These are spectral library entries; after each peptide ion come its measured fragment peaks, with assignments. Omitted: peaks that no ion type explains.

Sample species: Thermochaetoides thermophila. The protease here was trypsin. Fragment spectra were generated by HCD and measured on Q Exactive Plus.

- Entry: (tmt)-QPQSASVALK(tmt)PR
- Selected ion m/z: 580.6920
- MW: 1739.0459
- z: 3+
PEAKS
175.12  8 (y1), 230.17  43 (whole tag), 255.14  10 (y2-NH3), 272.17  27 (y2), 330.23  13 (a1),
358.23  48 (b1), 574.69  9 (prec-H2O+++), 575.01  15 (prec-NH3+++), 583.34  6 (b3), 670.37  7 (b4),
691.92  100 (y11++), 734.95  16 (b10++), 742.51  7 (y4), 810.43  6 (b6-H2O), 813.55  15 (y5),
828.44  11 (b6), 912.62  7 (y6), 999.65  12 (y7), 1157.71  8 (y9), 1382.83  8 (y11)
Probability correct: 90%

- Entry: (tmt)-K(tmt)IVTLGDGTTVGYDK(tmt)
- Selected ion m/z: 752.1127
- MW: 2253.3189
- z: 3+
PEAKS
136.08  4 (Y immonium), 230.17  18 (whole tag), 294.22  4 (b1++), 350.76  9 (b2++), 376.27  36 (y1),
400.29  20 (b3++), 450.82  26 (b4++), 491.30  21 (y2), 498.35  3 (b5-H2O++), 507.36  18 (b5++),
535.87  10 (b6++), 587.43  6 (b1), 593.38  58 (b7++), 621.89  23 (b8++), 654.37  20 (y3),
663.41  14 (b9-H2O++), 672.42  38 (b9++), 700.51  5 (b2), 711.39  100 (y4), 713.94  43 (b10-H2O++),
722.94  30 (b10++), 746.11  16 (prec-H2O+++), 763.47  11 (b11-H2O++), 772.48  9 (b11++), 799.58  8 (b3),
800.99  11 (b12++), 810.46  27 (y5), 900.63  6 (b4), 911.50  17 (y6), 940.03  4 (b14++),
1012.55  4 (y7), 1013.71  3 (b5), 1069.57  12 (y8), 1184.60  3 (y9), 1185.76  5 (b7),
1241.62  8 (y10), 1242.78  3 (b8)
Probability correct: 99%

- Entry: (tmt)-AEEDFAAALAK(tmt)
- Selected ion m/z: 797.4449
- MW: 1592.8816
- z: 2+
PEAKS
120.08  9 (F immonium), 230.17  97 (whole tag), 273.21  10 (a1), 301.21  25 (b1), 376.27  76 (y1),
402.25  12 (a2), 430.25  28 (b2), 447.31  44 (y2), 531.30  8 (a3), 559.29  20 (b3),
560.40  33 (y3), 631.43  35 (y4), 674.32  100 (b4), 702.47  33 (y5), 773.51  28 (y6),
788.44  22 (prec-H2O++), 793.40  7 (a5), 821.39  32 (b5), 864.43  7 (a6), 892.42  52 (b6),
920.58  56 (y7), 935.47  5 (a7), 963.46  55 (b7), 1034.50  64 (b8), 1035.60  16 (y8),
1147.58  38 (b9), 1164.64  17 (y9), 1218.62  26 (b10), 1293.69  15 (y10)
Probability correct: 99%

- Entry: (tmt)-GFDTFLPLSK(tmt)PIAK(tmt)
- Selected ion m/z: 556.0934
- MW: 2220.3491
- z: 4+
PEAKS
120.08  21 (F immonium), 183.15  9 (internal LP-CO), 211.14  5 (internal LP), 230.17  11 (whole tag), 298.18  2 (internal PLS),
329.23  4 (y4++), 376.27  5 (y1), 427.29  3 (internal SK(tmt)-H2O), 434.26  2 (b2), 437.96  2 (y8+++),
445.30  5 (internal SK(tmt)), 447.31  12 (y2), 507.86  5 (y5++), 540.37  2 (internal LSK(tmt)-H2O), 549.29  13 (b3),
551.37  20 (y6++), 558.38  2 (internal LSK(tmt)), 560.40  4 (y3), 607.91  10 (y7++), 622.34  2 (a4),
632.32  9 (b4-H2O), 647.44  2 (y8-H2O++), 650.33  36 (b4), 655.43  10 (internal PLSK(tmt)), 656.44  100 (y8++),
712.98  3 (y9++), 769.41  14 (a5), 779.39  4 (b5-H2O), 782.96  2 (b10++), 797.40  56 (b5),
882.49  4 (a6), 910.49  17 (b6)
Probability correct: 99%

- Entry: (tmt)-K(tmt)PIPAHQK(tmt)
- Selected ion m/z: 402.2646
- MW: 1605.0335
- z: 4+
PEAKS
110.07  99 (H immonium), 183.15  5 (internal PI-CO), 211.14  3 (internal PI), 230.17  41 (whole tag), 244.16  4 (y2-NH3++),
266.12  3 (internal HQ), 294.22  24 (b1++), 321.20  16 (y3++), 342.74  6 (b2++), 376.27  52 (y1),
398.01  14 (prec-NH3++++), 398.26  7 (prec-NH3++++ isotope), 399.28  100 (b3++), 405.24  6 (y5++), 447.81  10 (b4++),
483.33  98 (b5++), 486.32  7 (y2-H2O), 487.31  26 (y2-NH3), 504.33  69 (y2), 551.86  5 (b6++),
587.43  10 (b1), 641.39  9 (y3), 712.43  4 (y4), 797.56  9 (b3), 965.65  5 (b5)
Probability correct: 99%